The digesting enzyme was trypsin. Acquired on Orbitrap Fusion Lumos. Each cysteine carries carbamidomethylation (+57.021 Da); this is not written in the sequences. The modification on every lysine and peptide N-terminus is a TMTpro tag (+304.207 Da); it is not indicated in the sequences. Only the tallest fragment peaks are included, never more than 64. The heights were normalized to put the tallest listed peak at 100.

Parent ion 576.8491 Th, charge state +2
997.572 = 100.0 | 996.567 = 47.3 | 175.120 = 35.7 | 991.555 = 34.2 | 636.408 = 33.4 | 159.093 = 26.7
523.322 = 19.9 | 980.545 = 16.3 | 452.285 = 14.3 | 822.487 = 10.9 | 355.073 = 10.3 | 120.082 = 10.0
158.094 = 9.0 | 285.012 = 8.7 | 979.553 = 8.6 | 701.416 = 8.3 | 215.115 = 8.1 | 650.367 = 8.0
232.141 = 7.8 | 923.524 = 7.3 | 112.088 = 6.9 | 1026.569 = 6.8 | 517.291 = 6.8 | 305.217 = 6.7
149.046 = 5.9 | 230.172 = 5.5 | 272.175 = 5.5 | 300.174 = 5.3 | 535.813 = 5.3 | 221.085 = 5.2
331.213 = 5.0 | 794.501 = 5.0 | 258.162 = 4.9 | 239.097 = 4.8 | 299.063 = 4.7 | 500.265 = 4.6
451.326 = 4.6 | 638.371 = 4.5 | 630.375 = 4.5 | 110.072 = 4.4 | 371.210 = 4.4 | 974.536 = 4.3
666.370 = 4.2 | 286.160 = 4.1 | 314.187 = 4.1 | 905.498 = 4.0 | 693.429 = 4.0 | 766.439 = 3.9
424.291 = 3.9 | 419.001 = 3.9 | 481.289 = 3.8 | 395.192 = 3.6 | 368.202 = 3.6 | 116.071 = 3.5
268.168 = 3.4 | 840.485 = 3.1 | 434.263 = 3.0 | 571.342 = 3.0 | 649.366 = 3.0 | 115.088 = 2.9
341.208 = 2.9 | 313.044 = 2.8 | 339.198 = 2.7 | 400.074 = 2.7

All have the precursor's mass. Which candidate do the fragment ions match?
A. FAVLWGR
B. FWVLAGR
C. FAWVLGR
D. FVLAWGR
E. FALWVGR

Answer: E

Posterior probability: 99%
Marked peaks: y1 175.12, y2 232.14, y3 331.21, y4 517.29, y5 630.38, y6 701.42, b1 452.29, b2 523.32, b3 636.41, b4 822.49, y1-NH3 158.09, y2-NH3 215.12, y3-NH3 314.19, y4-NH3 500.27, a1 424.29, internal ALW 371.21, Imm-R-NH3 112.09, Imm-F 120.08, Imm-W 159.09, whole tag 305.22